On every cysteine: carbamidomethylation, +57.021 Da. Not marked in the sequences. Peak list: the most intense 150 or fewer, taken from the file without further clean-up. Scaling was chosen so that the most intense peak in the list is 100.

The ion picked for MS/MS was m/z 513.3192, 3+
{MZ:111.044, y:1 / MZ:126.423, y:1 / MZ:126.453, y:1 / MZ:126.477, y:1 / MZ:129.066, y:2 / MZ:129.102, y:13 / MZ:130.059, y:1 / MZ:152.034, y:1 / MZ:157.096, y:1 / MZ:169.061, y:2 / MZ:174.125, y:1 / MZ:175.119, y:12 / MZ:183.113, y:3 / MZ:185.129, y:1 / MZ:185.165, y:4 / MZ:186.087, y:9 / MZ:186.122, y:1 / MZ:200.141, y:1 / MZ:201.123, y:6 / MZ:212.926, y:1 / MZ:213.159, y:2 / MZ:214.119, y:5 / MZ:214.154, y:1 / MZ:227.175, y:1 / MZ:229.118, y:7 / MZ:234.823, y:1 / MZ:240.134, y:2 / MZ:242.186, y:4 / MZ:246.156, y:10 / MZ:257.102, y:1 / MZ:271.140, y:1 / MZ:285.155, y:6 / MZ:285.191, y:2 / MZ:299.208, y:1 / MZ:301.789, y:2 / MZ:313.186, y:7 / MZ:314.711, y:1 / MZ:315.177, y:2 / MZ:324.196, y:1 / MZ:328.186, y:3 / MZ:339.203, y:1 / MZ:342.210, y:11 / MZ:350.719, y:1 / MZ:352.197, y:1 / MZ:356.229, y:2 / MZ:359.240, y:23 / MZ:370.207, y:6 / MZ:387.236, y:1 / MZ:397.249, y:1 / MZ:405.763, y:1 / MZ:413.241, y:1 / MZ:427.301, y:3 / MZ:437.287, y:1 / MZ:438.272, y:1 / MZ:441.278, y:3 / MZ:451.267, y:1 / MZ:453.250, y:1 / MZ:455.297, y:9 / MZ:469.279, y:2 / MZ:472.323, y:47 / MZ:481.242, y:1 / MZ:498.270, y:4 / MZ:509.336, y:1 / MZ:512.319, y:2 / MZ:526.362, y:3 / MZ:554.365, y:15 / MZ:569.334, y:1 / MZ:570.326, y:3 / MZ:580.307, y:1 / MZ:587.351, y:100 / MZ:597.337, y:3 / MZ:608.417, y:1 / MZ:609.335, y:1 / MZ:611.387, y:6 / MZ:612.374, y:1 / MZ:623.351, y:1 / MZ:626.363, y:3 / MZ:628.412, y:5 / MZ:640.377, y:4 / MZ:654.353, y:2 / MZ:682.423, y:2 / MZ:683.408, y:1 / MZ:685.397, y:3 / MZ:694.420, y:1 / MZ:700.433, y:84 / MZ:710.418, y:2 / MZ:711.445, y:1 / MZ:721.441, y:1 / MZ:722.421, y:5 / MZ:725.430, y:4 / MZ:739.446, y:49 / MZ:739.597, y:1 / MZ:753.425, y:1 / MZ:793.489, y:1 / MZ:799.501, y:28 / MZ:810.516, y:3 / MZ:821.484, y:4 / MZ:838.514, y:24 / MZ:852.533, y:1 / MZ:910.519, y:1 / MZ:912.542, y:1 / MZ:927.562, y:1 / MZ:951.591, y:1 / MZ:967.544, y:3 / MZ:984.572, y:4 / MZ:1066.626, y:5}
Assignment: LKGGVVGQVLDILAR (95%)
PTMs: none
Elemental formula: C69H124N20O19
Theoretical neutral mass: 1536.9352 Da
Precursor mass error: +0.4 ppm
Explained intensity: 85%
Cleavages seen: 13 of 14
Observed mass: 1536.936 Da
Order taken from the database: L1-K2
Marked peaks:
y1 175.119
y2 246.156
y3 359.240
y4 472.323
y5 587.351
y6 700.433
y6^2 350.719
y7 799.501
y8 927.562
b2 242.186
b3 299.208
b4 356.229
b5 455.297
b6 554.365
b7 611.387
b8 739.446
b9 838.514
b10 951.591
b11 1066.626
b14^2 682.423
y3-17 342.210
y5-18 569.334
y5-17 570.326
y6-17 683.408
y13-17^2 640.377
b4-17 339.203
b5-18 437.287
b5-17 438.272
b8-18 721.441
b8-17 722.421
b9-17 821.484
a5 427.301
a9 810.516
int GV-28 129.102
int GV 157.096
int LA 185.129
int VL-28 185.165
int GQ 186.087
int KG 186.122
int LD-28 201.123
int VL 213.159
int GGV 214.119
int IL 227.175
int LD 229.118
int VGQ 285.155
int GGVV 313.186
int VLD 328.186
int DILA 413.241

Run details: Species of origin: Sordaria macrospora. Sample conditions: strain: R19027 (wild type); genotype: wild type; genome: PRJNA391581; material: mycelium; time: 7 days; medium: BMM liquid medium; method: trypsin digestion, pH 8. Digestion protease: trypsin.